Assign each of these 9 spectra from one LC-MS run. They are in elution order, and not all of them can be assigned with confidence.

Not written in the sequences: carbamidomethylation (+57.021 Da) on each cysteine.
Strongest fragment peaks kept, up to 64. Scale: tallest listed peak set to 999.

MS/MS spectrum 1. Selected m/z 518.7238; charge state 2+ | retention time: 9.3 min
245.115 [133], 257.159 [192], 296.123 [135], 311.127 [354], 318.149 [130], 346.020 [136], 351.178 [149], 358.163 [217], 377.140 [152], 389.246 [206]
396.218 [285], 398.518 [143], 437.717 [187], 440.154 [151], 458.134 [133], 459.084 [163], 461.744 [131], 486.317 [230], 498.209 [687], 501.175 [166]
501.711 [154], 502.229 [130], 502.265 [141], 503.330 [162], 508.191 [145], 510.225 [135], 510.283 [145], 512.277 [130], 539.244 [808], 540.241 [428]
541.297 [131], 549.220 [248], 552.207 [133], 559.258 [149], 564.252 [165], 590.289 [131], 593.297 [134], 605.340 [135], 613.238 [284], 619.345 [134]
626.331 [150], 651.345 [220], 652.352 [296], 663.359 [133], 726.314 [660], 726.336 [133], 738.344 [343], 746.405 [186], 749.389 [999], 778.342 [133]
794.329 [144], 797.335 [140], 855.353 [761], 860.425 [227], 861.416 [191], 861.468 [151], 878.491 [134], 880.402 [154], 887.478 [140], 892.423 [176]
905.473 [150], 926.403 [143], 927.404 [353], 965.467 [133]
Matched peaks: no assignments
Likeliest peptide: unidentified

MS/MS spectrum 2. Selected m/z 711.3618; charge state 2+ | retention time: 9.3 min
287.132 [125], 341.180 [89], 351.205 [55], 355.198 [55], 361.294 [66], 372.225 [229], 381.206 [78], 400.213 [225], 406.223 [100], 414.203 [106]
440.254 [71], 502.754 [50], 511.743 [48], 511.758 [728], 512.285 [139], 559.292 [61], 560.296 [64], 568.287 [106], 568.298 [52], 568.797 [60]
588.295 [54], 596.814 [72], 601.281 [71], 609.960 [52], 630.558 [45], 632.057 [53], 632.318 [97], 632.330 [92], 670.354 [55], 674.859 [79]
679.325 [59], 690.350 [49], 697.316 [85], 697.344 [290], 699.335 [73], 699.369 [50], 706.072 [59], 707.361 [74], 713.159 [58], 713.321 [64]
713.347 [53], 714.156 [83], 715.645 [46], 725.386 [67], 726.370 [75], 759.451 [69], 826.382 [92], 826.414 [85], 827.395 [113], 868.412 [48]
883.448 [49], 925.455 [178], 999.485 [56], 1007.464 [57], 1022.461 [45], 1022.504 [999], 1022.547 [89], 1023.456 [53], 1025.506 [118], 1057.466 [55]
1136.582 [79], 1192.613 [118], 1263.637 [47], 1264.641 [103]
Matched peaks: 560.296 = y4, 697.344 = y5, 826.382 = y6, 925.455 = y7, 1022.504 = y8, 511.758 = y8^2, 568.298 = y9^2, 1192.613 = y10, 596.814 = y10^2, 1263.637 = y11, 632.330 = y11^2, 287.132 = b4, 400.213 = b5, 725.386 = b8, 999.485 = b10, 679.325 = y5-18, 502.754 = y8-18^2, 559.292 = y9-18^2, 588.295 = y10-17^2, 707.361 = b8-18, 568.797 = y9^2 13C
Likeliest peptide: SAAGLPVEHHTFR
Posterior probability: 0.99

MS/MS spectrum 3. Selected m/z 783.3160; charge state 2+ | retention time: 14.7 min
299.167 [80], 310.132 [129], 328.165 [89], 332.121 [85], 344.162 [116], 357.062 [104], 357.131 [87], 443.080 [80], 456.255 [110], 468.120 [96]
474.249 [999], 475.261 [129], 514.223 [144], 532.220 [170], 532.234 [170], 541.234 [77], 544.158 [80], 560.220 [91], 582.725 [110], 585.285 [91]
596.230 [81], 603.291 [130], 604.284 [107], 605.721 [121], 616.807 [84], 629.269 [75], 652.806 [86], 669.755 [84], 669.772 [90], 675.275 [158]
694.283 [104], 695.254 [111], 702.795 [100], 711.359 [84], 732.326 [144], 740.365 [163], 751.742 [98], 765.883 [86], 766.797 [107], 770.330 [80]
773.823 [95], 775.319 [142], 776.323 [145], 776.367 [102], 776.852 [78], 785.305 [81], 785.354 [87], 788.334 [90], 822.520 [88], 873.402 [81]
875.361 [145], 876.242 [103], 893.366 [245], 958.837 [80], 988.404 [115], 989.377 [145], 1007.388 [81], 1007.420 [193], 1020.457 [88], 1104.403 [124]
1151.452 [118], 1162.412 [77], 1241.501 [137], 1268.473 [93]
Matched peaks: 474.249 = y4, 603.291 = y5, 989.377 = y8, 585.285 = y5-18, 875.361 = y7-17
Likeliest peptide: DINAYN(-nh3)CEEPTEK
Posterior probability: 0.25
Other candidates: DIN(-nh3)AYNCEEPTEK, probability 0.10
These differ only in where the modification sits.

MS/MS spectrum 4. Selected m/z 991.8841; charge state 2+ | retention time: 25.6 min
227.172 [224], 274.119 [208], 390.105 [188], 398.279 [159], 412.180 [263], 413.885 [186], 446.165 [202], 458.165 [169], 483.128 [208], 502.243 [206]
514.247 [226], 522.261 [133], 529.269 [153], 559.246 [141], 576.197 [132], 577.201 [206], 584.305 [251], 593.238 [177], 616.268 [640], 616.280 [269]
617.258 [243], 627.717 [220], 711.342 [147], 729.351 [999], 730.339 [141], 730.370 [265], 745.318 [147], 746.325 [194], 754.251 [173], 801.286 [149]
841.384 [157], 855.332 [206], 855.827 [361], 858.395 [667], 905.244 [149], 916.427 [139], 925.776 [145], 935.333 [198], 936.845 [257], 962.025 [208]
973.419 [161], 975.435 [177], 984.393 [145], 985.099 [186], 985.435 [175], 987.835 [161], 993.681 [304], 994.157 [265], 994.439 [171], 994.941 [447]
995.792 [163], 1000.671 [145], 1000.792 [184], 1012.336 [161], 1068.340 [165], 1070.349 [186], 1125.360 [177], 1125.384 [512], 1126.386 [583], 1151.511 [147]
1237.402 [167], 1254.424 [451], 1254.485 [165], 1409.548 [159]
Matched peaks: 593.238 = y5, 1125.384 = y10, 1254.424 = y11, 627.717 = y11^2, 855.332 = y16^2, 935.333 = y17^2, 274.119 = b2, 446.165 = b4, 616.280 = b6, 729.351 = b7, 858.395 = b8, 576.197 = y5-17, 1237.402 = y11-17, 711.342 = b7-18, 390.105 = internal-CGN(deam)G, 855.827 = y16^2 13C, 1126.386 = y10 13C
Likeliest peptide: ICGN(deam)GLLEGGEECDCGNK
Posterior probability: 0.45

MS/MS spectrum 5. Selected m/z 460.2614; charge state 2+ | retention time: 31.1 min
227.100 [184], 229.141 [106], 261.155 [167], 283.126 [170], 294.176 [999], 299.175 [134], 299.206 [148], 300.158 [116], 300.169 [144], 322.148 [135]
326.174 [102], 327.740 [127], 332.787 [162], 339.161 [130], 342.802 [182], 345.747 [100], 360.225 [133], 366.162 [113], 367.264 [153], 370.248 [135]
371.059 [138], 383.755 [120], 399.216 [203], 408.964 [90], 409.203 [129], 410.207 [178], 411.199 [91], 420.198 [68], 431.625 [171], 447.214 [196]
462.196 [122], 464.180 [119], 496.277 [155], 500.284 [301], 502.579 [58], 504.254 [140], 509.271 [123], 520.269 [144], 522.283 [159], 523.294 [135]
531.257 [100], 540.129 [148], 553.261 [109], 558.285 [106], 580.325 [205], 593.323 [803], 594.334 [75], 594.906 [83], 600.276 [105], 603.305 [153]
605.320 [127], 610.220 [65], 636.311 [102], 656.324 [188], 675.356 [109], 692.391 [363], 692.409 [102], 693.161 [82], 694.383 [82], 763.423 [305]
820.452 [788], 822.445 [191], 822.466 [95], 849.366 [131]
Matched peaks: 294.176 = y2, 409.203 = y3, 522.283 = y4, 593.323 = y5, 692.391 = y6, 763.423 = y7, 820.452 = y8, 675.356 = y6-17, 399.216 = internal-VALD, 447.214 = internal-ALDF
Likeliest peptide: VGAVALDFK
Posterior probability: 0.99

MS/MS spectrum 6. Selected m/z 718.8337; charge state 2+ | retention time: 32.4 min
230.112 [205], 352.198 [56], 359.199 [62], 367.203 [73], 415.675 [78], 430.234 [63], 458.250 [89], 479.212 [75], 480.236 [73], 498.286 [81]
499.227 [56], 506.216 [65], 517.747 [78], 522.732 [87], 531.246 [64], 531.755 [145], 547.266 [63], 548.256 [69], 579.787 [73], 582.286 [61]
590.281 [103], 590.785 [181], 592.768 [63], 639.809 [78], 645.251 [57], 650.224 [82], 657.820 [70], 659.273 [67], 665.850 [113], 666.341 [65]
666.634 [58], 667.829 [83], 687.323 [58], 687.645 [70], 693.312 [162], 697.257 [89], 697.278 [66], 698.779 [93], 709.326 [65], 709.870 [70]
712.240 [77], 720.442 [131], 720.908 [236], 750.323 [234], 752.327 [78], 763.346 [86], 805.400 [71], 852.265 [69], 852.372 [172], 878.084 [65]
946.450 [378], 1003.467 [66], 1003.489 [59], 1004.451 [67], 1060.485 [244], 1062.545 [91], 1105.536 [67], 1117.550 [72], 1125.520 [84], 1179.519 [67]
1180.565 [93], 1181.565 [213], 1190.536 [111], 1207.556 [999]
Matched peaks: 230.112 = y2, 590.281 = y6, 693.312 = b7, 750.323 = b8, 946.450 = b10, 1003.489 = b11, 1060.485 = b12, 1207.556 = b13, 415.675 = b9-17^2, 1190.536 = b13-17
Likeliest peptide: NGPVHGMGPVGGFPN
Posterior probability: 0.85

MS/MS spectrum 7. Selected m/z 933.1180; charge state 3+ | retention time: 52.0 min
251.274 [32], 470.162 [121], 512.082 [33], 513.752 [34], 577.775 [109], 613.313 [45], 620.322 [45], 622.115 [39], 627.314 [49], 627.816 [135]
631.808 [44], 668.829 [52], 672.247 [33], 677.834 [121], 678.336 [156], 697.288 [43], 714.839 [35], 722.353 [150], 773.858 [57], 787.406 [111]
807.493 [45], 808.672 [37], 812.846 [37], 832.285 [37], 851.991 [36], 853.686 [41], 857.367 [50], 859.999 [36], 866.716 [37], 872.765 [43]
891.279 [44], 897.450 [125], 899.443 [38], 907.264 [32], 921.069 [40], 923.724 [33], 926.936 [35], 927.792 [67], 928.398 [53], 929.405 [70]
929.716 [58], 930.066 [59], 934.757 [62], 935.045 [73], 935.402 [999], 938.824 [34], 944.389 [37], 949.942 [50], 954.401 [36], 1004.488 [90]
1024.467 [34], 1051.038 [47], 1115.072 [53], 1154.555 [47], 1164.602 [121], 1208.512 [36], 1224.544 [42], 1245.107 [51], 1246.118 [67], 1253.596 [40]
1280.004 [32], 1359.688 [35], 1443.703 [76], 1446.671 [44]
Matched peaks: 470.162 = y3, 697.288 = y5, 1004.488 = y8, 1443.703 = y12, 722.353 = y12^2, 513.752 = b9^2, 1154.555 = b11, 577.775 = b11^2, 627.314 = b12^2, 677.834 = b13^2, 897.450 = b17^2, 1051.038 = b20^2, 1115.072 = b21^2, 1164.602 = b22^2, 668.829 = b13-18^2, 678.336 = b13^2 13C
Likeliest peptide: DEMGRPILNAGVTPEGRPPLQVCQY
Posterior probability: 0.90

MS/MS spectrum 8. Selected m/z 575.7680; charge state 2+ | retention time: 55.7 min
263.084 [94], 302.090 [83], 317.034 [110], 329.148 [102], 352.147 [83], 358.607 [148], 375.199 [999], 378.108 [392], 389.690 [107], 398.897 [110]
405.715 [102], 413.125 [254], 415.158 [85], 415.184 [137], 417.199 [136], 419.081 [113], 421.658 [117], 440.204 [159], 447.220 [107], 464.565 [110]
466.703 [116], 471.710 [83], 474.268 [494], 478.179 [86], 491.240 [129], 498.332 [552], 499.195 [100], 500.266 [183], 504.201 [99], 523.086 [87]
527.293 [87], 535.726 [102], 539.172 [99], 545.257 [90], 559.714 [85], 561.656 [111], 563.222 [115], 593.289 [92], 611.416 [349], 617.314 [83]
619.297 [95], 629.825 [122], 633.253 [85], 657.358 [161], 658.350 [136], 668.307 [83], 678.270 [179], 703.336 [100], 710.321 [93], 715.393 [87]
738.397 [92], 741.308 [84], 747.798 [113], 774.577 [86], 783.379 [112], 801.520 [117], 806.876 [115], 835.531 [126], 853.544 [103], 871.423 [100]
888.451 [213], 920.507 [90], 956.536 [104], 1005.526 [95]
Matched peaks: 375.199 = y3, 474.268 = y4, 888.451 = y7, 263.084 = b2, 378.108 = b3, 871.423 = y7-17
Likeliest peptide: MMDIWVPMK
Posterior probability: 0.95

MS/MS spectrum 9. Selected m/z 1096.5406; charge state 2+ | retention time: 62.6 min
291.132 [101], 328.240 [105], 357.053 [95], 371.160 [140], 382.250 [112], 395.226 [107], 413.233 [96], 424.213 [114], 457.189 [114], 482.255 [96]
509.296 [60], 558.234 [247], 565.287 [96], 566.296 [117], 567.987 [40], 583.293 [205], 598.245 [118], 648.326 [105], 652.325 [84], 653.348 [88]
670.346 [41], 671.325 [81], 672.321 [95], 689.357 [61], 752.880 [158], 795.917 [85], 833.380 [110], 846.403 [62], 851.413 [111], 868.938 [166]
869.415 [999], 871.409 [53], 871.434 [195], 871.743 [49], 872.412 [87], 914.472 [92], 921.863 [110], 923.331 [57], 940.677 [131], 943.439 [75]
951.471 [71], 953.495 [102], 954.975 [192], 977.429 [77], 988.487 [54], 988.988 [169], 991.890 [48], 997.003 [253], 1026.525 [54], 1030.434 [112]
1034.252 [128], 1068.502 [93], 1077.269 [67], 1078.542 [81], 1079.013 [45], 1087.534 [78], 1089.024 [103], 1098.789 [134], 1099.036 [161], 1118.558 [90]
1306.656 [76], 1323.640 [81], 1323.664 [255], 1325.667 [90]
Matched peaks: 457.189 = y4, 558.234 = y5, 671.325 = y6, 869.415 = y8, 509.296 = b6, 951.471 = b10, 1323.664 = b14, 851.413 = y8-18, 1087.534 = precursor-18^2, 413.233 = internal-PTLT
Likeliest peptide: VLAAPGPTDETTGIPTLTSTSY
Posterior probability: 0.60

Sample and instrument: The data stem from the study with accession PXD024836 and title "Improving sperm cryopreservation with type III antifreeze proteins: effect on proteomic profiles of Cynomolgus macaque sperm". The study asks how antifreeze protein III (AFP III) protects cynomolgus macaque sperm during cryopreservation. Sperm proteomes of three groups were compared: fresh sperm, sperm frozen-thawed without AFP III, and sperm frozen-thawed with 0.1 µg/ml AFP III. Sample details: organism: Macaca fascicularis; material: sperm. Digested with trypsin. Instrument of acquisition: timsTOF Pro.